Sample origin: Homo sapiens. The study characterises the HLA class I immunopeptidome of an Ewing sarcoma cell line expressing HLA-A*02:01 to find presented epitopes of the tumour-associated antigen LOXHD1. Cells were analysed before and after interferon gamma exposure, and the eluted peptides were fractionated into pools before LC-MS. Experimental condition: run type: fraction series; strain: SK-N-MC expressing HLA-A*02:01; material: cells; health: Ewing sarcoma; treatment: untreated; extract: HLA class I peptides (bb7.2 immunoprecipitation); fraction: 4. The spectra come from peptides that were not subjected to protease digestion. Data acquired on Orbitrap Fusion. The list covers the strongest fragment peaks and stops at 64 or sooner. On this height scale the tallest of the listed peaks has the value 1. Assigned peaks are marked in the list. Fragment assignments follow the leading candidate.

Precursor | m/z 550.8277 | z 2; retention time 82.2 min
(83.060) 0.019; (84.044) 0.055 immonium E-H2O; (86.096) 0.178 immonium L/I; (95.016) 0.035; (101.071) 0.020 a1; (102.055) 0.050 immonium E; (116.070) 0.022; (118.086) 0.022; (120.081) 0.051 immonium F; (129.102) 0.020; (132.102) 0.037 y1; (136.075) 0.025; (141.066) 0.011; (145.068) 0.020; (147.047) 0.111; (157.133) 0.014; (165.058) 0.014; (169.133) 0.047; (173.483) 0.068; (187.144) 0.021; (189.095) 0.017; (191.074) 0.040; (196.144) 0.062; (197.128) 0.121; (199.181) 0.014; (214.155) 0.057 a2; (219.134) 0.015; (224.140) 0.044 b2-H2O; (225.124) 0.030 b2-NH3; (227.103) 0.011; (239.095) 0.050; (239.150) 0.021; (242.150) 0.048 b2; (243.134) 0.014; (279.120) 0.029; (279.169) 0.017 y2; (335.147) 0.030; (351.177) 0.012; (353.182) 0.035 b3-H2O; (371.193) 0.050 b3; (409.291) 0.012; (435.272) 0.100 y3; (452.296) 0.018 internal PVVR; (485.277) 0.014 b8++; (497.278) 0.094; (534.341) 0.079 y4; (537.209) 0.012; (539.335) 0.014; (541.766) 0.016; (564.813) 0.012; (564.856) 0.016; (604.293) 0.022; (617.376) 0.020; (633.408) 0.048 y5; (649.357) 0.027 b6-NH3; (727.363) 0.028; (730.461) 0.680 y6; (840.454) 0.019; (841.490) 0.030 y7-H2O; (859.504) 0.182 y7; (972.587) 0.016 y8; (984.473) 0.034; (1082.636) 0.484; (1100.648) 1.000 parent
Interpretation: QLEPVVRFL
Confidence: confident, 99%
PTMs: none
Chemical formula: C52H85N13O13
Theoretical neutral mass: 1099.6390 Da
Mass error: +1.7 ppm
Explained intensity: 63%
Bond coverage: 8 of 8
Organism: Homo sapiens
Neutral mass: 1099.641 Da